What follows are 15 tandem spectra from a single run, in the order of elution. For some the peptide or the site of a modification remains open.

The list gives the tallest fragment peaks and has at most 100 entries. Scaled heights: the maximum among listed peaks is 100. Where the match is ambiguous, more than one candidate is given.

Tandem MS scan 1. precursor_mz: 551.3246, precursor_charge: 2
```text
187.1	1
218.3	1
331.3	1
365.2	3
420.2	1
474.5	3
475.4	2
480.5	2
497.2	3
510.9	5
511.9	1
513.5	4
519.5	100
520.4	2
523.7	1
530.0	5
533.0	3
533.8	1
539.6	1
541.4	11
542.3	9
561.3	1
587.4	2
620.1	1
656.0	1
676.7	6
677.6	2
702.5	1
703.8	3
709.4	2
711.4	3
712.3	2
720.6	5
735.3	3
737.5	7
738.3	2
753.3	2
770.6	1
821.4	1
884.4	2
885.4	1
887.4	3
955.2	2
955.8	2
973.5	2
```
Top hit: unknown

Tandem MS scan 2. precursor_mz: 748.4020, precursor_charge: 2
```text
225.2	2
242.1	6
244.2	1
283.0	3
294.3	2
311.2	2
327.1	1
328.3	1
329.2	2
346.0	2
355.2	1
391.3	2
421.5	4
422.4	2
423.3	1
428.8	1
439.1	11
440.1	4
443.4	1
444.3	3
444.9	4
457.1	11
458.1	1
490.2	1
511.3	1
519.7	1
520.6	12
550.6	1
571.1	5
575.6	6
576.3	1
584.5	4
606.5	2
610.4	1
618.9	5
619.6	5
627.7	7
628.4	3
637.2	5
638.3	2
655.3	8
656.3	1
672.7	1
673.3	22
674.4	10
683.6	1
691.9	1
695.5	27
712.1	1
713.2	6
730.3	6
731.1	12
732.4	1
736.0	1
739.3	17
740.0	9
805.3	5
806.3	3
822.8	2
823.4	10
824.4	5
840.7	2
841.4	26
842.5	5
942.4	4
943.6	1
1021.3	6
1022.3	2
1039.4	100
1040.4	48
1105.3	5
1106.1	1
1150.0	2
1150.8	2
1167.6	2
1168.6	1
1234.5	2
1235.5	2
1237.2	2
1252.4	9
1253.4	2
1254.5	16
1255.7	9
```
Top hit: LQSQPTPAPGQFPK (confident, 99%)
Modifications: none
Elemental formula: C68H106N18O20
Theoretical neutral mass: 1494.7831 Da
Cleavages seen: 7 of 13
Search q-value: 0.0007
Annotated peaks: y10 1039.4 | y10 isotope 1040.4 | y8 841.4 | y6 673.3 | parent-H2O^2+ 739.3 | y12 1254.5 | y10^2+ 520.6 | b4 457.1 | b4-H2O 439.1 | b8 823.4 | y6 isotope 674.4 | y12 isotope 1255.7 | b12 1252.4 | y12^2+ 627.7 | b2 242.1 | b8-H2O 805.3 | b6-H2O 637.2 | y8 isotope 842.5 | y9 942.4 | b12 isotope 1253.4 | y3 391.3 | y9 isotope 943.6 | b4 isotope 458.1

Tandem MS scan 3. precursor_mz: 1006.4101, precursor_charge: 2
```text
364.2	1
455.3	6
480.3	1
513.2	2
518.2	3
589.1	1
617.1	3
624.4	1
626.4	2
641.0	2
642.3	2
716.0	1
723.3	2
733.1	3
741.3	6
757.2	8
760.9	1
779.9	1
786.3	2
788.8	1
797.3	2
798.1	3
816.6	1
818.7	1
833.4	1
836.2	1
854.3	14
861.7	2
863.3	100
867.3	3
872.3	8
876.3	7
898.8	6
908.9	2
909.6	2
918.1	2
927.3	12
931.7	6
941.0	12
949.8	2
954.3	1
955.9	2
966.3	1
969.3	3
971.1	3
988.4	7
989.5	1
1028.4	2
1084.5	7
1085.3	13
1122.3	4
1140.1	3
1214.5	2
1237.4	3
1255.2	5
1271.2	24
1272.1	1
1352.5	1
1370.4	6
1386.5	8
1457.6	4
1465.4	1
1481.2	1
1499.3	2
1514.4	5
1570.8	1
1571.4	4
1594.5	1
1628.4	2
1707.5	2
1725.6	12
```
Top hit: TGGAPGGGADGEGGVDDEHDEL (confident, 99%)
Modifications: none
Elemental formula: C79H118N24O38
Theoretical neutral mass: 2010.8039 Da
Cleavages seen: 17 of 21
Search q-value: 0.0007
Annotated peaks: y18^2+ 863.3 | y12 1271.2 | y7-H2O or y18-H2O^2+ 854.3 | y10 1085.3 | y18 1725.6 | b12 927.3 | b21^2+ 941.0 | y6 757.2 | y7 872.3 | y13 1386.5 | b20^2+ 876.3 | b10 741.3 | y19^2+ 898.8 | b17 1370.4 | y15 1514.4 | b16 1255.2 | y16 1571.4 | b15-H2O 1122.3 | y14 1457.6 | b11 798.1 | y8 971.1 | b16-H2O 1237.4 | y5 642.3 | b9 626.4 | b10-H2O 723.3 | y9 1028.4 | b18 1499.3 | y4 513.2 | y12 isotope 1272.1

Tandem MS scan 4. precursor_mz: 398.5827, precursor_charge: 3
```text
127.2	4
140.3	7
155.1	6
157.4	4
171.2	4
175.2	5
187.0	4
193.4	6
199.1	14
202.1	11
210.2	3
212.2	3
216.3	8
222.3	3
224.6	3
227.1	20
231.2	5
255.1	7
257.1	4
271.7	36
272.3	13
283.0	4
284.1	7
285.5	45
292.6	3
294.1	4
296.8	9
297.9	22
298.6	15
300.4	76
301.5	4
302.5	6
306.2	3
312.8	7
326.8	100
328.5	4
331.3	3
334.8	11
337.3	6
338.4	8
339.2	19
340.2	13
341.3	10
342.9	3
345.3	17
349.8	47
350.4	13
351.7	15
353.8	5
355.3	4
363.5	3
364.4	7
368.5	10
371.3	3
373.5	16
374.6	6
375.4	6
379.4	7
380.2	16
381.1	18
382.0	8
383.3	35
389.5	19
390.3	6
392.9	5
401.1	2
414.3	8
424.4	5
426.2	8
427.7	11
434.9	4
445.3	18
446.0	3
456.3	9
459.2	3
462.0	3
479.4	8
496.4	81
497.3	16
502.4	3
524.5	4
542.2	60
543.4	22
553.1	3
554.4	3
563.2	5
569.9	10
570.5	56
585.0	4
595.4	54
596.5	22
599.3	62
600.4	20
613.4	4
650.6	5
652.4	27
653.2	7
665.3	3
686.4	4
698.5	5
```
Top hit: RLILVGPPGSGK (probable, 95%)
Modifications: none
Elemental formula: C54H96N16O14
Theoretical neutral mass: 1192.7292 Da
Cleavages seen: 5 of 11
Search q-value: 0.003
Annotated peaks: b6^2+ 326.8 | b4 496.4 | y7^2+ 300.4 | y7 599.3 | y6 542.2 | b5 595.4 | y8^2+ 349.8 | y6^2+ 271.7 | b3 383.3 | b6 652.4 | b5 isotope 596.5 | y6 isotope 543.4 | y7 isotope 600.4 | y5 445.3 | b4 isotope 497.3 | b4-NH3 479.4 | b6 isotope 653.2

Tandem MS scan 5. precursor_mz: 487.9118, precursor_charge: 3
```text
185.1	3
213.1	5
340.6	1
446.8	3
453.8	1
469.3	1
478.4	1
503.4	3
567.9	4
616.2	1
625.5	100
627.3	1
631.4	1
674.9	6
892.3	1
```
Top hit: LVDELPDDDFRK (confident, 99%)
Modifications: none
Elemental formula: C64H100N16O23
Theoretical neutral mass: 1460.7147 Da
Cleavages seen: 5 of 11
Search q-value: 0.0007
Annotated peaks: y10^2+ 625.5 | y11^2+ 674.9 | b2 213.1 | y9^2+ 567.9 | a2 185.1 | y8^2+ 503.4 | y7^2+ 446.8 | y7 892.3

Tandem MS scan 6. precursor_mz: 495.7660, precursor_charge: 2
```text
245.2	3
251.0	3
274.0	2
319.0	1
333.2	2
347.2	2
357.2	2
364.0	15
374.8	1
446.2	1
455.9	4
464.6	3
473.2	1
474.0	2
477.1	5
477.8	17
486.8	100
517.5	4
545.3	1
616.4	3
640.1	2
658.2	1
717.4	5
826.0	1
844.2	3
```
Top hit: DGTTVALWK (confident, 99%)
Modifications: none
Elemental formula: C45H71N11O14
Theoretical neutral mass: 989.5182 Da
Cleavages seen: 3 of 8
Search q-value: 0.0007
Annotated peaks: parent-H2O^2+ 486.8 | y6 717.4 | y5 616.4 | b7-H2O 640.1 | y2 333.2 | a4 347.2 | b3 274.0

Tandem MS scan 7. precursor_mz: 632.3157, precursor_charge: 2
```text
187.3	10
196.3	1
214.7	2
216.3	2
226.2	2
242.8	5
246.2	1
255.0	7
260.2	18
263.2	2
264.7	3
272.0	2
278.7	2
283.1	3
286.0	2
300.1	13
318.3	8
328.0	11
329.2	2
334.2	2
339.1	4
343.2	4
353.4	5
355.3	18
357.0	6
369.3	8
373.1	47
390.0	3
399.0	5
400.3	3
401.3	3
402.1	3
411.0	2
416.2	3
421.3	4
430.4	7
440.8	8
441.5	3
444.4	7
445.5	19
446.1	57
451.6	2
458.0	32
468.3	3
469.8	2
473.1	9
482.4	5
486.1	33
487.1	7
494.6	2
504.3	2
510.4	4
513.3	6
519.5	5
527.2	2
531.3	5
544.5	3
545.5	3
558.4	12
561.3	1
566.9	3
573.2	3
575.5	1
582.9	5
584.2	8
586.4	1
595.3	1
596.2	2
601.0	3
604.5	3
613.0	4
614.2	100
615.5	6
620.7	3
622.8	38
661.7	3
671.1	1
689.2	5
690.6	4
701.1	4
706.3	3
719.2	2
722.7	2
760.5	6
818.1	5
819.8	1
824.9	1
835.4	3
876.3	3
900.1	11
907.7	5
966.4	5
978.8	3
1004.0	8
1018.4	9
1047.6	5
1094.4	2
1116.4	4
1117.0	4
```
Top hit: unassigned

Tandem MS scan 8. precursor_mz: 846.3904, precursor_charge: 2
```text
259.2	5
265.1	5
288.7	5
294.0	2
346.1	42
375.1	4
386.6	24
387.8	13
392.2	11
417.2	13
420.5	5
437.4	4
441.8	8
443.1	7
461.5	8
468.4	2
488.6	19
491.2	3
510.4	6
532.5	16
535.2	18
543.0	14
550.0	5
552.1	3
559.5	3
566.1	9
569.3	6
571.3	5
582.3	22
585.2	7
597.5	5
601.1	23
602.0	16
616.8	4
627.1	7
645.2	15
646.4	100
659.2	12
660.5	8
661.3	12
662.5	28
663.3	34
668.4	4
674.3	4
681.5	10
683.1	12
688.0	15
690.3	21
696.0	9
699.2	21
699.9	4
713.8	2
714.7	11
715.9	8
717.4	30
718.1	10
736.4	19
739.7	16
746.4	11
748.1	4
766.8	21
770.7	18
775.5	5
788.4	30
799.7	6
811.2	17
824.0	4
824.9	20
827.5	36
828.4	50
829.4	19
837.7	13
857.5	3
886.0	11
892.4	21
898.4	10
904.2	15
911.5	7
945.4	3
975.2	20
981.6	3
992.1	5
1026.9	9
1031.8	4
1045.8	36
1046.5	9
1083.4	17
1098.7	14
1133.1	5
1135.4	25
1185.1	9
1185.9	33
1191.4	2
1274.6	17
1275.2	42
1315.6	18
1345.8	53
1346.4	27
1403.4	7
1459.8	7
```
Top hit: [Acetyl]-SATMDIDGAAASAAAGGGR (probable, 95%)
Modifications: acetylation on the N-terminus
Elemental formula: C66H110N22O28S
Theoretical neutral mass: 1690.7581 Da
Cleavages seen: 10 of 18
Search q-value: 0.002
Annotated peaks: y8 646.4 | y4 346.1 | y10 788.4 | y9 717.4 | b15 1346.4 | b10 975.2 | b9 904.2 | parent-H2O^2+ 837.7 | y5 417.2 | b6 661.3 | y17^2+ 746.4 | y12-H2O 898.4 | y16^2+ 696.0 | b11 1046.5 | b16 1403.4 | y7 559.5

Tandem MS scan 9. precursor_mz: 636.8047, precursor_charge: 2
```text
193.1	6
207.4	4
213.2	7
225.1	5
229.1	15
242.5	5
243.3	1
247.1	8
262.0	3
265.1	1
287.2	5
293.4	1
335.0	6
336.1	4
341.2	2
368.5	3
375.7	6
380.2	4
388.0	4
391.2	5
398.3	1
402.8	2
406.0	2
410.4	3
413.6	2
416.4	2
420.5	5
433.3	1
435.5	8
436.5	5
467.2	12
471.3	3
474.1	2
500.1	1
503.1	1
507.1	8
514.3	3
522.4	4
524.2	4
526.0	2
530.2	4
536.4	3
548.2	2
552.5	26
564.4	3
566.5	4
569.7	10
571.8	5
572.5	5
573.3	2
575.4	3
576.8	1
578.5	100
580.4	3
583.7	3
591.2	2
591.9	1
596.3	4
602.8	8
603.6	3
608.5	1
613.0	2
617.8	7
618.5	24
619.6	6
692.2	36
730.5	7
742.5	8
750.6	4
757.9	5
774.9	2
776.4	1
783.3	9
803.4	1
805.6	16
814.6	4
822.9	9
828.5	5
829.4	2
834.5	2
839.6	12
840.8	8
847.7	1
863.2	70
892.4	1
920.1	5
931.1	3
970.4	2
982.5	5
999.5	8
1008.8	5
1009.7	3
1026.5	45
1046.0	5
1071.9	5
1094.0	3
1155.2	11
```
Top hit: SNQHPWIYEV (probable, 95%)
Modifications: none
Elemental formula: C59H81N15O17
Theoretical neutral mass: 1271.5935 Da
Cleavages seen: 4 of 9
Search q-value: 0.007
Annotated peaks: b9^2+ 578.5 | b7 863.2 | b8 1026.5 | y2-H2O 229.1 | b4 467.2 | y2 247.1

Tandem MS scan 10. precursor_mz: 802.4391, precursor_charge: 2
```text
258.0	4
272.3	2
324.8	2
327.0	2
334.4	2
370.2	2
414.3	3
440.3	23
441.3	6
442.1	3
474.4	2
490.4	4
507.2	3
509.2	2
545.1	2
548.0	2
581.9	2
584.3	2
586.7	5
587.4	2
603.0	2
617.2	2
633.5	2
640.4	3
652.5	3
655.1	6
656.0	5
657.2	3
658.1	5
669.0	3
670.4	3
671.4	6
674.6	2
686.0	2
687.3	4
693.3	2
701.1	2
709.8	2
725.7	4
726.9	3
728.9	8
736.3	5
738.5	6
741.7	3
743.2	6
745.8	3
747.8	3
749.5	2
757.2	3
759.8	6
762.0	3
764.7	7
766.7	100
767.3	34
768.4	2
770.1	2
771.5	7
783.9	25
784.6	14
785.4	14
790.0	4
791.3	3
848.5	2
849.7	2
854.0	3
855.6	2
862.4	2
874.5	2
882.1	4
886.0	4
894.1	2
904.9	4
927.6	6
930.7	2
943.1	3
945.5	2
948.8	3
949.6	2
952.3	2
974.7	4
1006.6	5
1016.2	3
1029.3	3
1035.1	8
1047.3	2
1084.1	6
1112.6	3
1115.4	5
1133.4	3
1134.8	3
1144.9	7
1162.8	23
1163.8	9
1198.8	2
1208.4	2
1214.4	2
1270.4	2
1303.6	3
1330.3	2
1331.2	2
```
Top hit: no confident match

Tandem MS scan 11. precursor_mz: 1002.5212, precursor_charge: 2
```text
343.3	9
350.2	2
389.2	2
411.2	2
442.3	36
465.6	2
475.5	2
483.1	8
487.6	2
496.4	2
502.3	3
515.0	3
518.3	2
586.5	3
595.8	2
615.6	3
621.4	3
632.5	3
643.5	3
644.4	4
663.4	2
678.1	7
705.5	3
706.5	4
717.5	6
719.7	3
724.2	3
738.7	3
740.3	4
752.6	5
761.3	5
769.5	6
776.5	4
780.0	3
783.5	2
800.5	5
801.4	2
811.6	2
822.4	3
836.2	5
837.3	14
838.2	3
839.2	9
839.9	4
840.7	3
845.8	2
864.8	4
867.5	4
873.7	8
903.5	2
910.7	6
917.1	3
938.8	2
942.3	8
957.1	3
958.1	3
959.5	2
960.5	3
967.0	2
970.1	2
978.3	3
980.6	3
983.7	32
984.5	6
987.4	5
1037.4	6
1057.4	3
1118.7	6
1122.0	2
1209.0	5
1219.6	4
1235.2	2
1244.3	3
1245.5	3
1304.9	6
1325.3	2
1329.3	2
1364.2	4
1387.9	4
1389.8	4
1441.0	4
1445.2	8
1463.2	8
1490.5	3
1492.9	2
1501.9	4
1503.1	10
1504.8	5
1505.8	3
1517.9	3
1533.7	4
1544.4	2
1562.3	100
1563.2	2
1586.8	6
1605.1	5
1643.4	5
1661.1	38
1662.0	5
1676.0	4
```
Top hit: GSALAAGYDLSSAAEVVVPAR (probable, 85%) / anything else (unlikely, 15%)
Modifications: none
Elemental formula: C87H142N24O30
Theoretical neutral mass: 2003.0324 Da
Cleavages seen: 6 of 20
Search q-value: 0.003
Annotated peaks: y4 442.3 | y3 343.3 | y7 769.5 | y16-H2O 1586.8 | y17 1676.0 | y15 1533.7 | y8 840.7 | y10-H2O 980.6 | a8 663.4

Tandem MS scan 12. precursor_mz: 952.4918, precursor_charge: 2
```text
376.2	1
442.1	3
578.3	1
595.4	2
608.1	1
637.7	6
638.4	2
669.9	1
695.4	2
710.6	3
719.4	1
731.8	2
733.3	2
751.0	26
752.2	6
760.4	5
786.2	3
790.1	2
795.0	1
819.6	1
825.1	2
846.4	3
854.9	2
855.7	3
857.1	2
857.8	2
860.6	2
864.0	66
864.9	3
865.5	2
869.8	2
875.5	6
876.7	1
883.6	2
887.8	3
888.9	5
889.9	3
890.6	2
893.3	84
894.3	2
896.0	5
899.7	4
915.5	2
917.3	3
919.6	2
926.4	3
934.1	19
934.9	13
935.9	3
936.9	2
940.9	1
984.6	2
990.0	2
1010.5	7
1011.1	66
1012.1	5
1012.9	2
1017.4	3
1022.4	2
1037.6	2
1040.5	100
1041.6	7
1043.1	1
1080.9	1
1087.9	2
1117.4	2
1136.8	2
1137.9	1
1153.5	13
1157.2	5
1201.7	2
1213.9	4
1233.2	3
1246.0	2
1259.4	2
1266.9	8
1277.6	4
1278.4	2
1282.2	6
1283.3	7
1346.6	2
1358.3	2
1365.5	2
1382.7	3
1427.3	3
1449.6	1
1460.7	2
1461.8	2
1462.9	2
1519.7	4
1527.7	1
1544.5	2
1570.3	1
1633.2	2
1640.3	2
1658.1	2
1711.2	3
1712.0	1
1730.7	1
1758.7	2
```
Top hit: [Acetyl]-AAAEGPVLLFPSTSSTSAR (confident, 99%)
Modifications: acetylation on the N-terminus
Elemental formula: C83H134N22O29
Theoretical neutral mass: 1902.9687 Da
Cleavages seen: 6 of 18
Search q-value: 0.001
Annotated peaks: y10 1040.5 | y9 893.3 | b10 1011.1 | b8 751.0 | y11 1153.5 | y10 isotope 1041.6 | b8 isotope 752.2 | y18^2+ 896.0 | y15^2+ 760.4 | b10 isotope 1012.1 | y15 1519.7 | b9-H2O 846.4 | b5 442.1 | y9 isotope 894.3 | b8-H2O 733.3

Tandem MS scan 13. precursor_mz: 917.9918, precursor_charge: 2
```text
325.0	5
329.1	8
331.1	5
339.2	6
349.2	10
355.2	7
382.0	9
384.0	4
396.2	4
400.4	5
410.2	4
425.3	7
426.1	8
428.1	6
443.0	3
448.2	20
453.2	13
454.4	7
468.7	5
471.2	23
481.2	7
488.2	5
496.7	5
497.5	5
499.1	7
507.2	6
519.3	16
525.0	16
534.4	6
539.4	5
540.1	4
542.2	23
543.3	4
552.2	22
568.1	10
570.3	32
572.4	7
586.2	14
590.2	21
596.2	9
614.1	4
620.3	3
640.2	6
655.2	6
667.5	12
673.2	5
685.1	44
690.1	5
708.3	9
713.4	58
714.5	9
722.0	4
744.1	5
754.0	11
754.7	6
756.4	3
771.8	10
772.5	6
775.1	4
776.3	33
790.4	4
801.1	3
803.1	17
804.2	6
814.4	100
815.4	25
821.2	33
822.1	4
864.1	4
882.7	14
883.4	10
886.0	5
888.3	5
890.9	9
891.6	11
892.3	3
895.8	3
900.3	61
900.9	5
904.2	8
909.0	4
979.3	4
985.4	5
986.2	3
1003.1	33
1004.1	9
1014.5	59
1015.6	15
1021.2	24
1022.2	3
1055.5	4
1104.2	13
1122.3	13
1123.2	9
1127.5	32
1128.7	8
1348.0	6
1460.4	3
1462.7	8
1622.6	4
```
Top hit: C[Carbamidomethyl]LVDGYITVTPLGALSR (probable, 90%)
Modifications: carbamidomethylation on C1
Elemental formula: C81H135N21O25S
Theoretical neutral mass: 1833.9659 Da
Cleavages seen: 6 of 16
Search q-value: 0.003
Annotated peaks: y8 814.4 | y10 1014.5 | y7 713.4 | b7 821.2 | y11 1127.5 | y8 isotope 815.4 | b9 1021.2 | y9-H2O^2+ 448.2 | b7-H2O 803.1 | y10 isotope 1015.6 | b10 1122.3 | y7 isotope 714.5 | b6 708.3 | b10 isotope 1123.2 | y11 isotope 1128.7 | b8-H2O 904.2 | y14 1462.7 | y4-H2O 428.1 | b7-H2O isotope 804.2 | b4 488.2 | b6-H2O 690.1 | parent-H2O^2+ 909.0 | b7 isotope 822.1 | b9 isotope 1022.2

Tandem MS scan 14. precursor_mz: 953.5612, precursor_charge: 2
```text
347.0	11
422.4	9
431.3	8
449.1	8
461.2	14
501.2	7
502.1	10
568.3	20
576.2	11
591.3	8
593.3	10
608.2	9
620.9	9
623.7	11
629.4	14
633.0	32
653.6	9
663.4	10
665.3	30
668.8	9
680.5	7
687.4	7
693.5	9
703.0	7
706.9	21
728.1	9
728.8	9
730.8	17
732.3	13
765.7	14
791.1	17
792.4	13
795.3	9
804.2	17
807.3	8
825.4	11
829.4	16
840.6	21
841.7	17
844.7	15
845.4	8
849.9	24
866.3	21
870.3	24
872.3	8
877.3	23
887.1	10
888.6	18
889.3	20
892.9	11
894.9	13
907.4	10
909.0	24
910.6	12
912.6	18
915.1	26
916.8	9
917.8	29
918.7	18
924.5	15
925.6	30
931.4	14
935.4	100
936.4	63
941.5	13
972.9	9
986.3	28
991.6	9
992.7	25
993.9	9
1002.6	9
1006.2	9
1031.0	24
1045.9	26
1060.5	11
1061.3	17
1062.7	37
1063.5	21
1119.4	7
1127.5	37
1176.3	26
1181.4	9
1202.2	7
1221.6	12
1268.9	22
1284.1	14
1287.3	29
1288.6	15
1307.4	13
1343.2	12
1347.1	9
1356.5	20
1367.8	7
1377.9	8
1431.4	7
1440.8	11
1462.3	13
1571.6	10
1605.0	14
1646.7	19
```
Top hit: no peptide assigned

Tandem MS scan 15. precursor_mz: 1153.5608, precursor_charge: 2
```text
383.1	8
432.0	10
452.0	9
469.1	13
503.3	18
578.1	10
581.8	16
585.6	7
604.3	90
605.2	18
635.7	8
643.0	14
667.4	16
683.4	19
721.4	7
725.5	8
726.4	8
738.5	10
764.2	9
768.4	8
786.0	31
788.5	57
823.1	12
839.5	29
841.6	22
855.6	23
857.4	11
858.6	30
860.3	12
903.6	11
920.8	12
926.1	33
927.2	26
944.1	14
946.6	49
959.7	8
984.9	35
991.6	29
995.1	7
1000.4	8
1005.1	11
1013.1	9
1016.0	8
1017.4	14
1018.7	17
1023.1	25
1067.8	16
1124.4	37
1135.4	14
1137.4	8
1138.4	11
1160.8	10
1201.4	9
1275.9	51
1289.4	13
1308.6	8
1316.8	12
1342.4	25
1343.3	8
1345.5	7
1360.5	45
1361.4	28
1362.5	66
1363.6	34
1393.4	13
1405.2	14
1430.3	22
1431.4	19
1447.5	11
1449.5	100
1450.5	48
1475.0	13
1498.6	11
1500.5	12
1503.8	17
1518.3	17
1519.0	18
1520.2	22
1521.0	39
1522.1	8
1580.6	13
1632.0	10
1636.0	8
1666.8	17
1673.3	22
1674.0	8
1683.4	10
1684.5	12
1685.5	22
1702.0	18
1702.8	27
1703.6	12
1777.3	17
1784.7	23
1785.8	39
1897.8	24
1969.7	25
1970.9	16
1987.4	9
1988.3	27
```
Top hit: GFGFITYASSEEASAAITALDGK (confident, 99%)
Modifications: none
Elemental formula: C103H156N24O36
Theoretical neutral mass: 2305.1114 Da
Cleavages seen: 14 of 22
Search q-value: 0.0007
Annotated peaks: y15 1449.5 | y6 604.3 | y14 1362.5 | y8 788.5 | y13 1275.9 | y10 946.6 | y15 isotope 1450.5 | b13 1360.5 | y16 1521.0 | b18-H2O 1785.8 | y14 isotope 1363.6 | b8-H2O 839.5 | b13 isotope 1361.4 | b17 1702.8 | y20^2+ 1023.1 | y19 1897.8 | y18 1784.7 | y5 503.3 | y16-NH3 1503.8 | y17-NH3 1666.8 | y11 1017.4 | b12 1289.4 | b17 isotope 1703.6 | b15-H2O 1500.5 | b8 857.4 | b14 1447.5 | y4 432.0 | y16 isotope 1522.1 | y11-NH3 1000.4 | b7-H2O 768.4 | y15^2+ 725.5 | y14-NH3 1345.5

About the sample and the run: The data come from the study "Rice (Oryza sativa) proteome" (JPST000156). Organism(s): Oryza sativa. Recorded for this sample: material: undifferentiated cultured cells; extract: tryptic digest; fraction: SCX flow-through. The protease here was trypsin. Recorded with CID fragmentation (instrument: LTQ Orbitrap). Fragments were measured at unit resolution, so match them within 0.5 m/z.